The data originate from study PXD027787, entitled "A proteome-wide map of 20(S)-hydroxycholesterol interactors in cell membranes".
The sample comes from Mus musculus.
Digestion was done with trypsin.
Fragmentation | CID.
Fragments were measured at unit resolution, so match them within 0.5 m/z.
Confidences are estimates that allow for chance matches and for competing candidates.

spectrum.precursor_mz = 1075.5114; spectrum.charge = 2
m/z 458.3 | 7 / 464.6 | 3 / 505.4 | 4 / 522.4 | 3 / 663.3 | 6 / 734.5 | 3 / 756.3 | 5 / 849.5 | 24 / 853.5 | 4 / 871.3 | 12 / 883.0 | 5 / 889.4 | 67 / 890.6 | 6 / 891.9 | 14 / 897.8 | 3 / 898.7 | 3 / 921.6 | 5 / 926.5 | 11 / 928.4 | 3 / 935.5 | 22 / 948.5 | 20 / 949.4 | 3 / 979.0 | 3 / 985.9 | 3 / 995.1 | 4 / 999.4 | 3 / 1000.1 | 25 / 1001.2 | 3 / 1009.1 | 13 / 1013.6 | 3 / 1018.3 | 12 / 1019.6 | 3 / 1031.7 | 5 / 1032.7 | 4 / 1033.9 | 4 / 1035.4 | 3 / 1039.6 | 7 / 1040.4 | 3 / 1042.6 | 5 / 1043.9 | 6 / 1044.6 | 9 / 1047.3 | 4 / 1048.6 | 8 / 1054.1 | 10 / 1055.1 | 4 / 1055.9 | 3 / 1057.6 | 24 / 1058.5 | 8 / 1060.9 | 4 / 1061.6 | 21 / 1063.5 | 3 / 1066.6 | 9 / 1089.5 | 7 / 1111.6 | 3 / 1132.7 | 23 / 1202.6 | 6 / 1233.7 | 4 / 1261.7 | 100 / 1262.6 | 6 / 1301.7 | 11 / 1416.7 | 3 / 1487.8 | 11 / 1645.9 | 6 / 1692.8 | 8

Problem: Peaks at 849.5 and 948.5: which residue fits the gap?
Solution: The gap is 99.0, which matches valine (V), residue mass 99.1.

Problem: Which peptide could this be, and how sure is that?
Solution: [+229.1629]-IDFEDVIAEPEGTHSFD (very strong)

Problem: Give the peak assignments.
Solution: b2 458.3; y4 505.4; y6 663.3; b4 734.5; b5 849.5; y8-H2O 871.3; y8 889.4; y8 isotope 890.6; b14++ 891.9; b15-H2O++ 926.5; b15++ 935.5; b6 948.5; b6 isotope 949.4; b16-H2O++ 1000.1; b16++ 1009.1; y9 1018.3; b7 1061.6; prec-H2O++ 1066.6; y10 1089.5; b8 1132.7; y11 1202.6; a9 1233.7; b9 1261.7; b9 isotope 1262.6; y12 1301.7; y13 1416.7; b11 1487.8; b13 1645.9; y15 1692.8

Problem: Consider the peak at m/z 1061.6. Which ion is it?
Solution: The ion b7 gives the peak at m/z 1061.6; it corresponds to the first 7 residues (IDFEDVI), charge 1+.

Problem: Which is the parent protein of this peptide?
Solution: Caveolin-1 (Cav1, P49817), residues 66 to 82.